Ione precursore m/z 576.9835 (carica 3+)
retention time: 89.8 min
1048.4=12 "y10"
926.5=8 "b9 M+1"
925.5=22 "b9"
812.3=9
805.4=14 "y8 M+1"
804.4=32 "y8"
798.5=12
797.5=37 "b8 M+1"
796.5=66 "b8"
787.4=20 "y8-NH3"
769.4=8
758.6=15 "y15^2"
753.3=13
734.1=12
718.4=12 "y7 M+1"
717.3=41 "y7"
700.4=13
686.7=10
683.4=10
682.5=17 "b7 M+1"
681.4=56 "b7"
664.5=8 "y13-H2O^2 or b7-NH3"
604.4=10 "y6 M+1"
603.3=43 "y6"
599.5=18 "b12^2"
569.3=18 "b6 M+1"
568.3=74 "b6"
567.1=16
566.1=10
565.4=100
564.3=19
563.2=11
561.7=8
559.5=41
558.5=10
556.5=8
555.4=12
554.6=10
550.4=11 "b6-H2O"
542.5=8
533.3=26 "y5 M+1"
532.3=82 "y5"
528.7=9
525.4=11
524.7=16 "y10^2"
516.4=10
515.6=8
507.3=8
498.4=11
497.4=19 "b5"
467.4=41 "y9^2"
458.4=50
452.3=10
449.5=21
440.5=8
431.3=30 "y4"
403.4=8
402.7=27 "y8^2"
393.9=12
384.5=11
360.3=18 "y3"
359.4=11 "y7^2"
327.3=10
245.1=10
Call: GRGILAIDESNATAGKR
Match confidence: high, 99%
Alternatives: none found
Elemental formula: C71H125N25O25
Monoisotopic mass: 1727.9278 Da
Precursor mass error: +0.5 ppm
Explained intensity: 60%
Protein match: Fructose-bisphosphate aldolase (KIW84_065976, A0A9D4WGV9)
Position in protein: 58-74
Organism: Pisum sativum
Precursor neutral mass: 1727.929 Da

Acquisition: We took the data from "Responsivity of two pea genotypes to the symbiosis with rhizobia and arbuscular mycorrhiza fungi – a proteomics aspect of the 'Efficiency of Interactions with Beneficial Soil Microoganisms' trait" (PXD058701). Organism: Lathyrus oleraceus. For digestion, trypsin was used. Instrument = LTQ Orbitrap; fragmentation = CID. Fragment tolerance: 0.5 m/z.